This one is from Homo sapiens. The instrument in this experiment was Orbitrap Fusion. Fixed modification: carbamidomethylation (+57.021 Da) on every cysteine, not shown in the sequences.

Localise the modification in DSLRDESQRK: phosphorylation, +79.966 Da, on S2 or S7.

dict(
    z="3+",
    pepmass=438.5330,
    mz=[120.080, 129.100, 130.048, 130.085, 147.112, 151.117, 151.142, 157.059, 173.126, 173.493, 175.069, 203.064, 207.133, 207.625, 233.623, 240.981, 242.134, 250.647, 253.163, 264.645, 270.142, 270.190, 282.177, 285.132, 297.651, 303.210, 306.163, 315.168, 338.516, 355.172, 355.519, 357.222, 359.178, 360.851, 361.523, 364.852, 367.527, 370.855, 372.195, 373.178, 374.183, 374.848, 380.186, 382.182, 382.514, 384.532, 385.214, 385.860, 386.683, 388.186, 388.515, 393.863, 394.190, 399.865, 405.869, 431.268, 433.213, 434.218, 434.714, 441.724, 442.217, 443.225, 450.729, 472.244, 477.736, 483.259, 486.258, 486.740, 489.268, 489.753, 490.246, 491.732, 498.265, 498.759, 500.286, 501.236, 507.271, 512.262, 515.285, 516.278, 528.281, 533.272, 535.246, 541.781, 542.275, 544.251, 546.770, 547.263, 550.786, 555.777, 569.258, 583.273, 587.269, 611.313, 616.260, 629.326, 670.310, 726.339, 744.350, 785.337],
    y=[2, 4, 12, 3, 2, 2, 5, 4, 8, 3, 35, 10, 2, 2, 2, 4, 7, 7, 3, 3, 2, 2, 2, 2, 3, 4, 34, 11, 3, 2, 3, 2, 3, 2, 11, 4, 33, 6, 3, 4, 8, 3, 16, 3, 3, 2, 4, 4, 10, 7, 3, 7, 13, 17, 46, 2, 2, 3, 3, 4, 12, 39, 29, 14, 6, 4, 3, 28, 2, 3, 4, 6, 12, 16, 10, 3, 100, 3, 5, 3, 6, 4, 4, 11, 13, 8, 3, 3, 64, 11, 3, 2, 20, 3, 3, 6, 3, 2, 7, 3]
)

The modification is assigned to S7: DSLRDES(+79.97)QRK. b2 at 203.064, b4 at 472.244 and b5 at 587.269 will fit S7 but will not fit S2.

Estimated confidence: secure, 99%
Fragment assignments:
* 129.100 = y1-H2O
* 130.085 = y1-NH3
* 147.112 = y1
* 175.069 = a2
* 203.064 = b2
* 207.625 = y3-NH3++
* 250.647 = y4-H3PO4++
* 270.190 = int(LR)
* 285.132 = b5-H2O++
* 303.210 = y2
* 315.168 = y5-H3PO4++
* 357.222 = int(SLR)
* 385.214 = int(LRD)
* 405.869 = precursor-H3PO4+++
* 431.268 = y3
* 450.729 = y7-H3PO4++
* 472.244 = b4
* 500.286 = y4-H3PO4
* 507.271 = y8-H3PO4++
* 535.246 = b9-H3PO4++
* 550.786 = y9-H3PO4++
* 569.258 = b5-H2O
* 587.269 = b5
* 629.326 = y5-H3PO4
* 744.350 = y6-H3PO4
* 785.337 = b7-H3PO4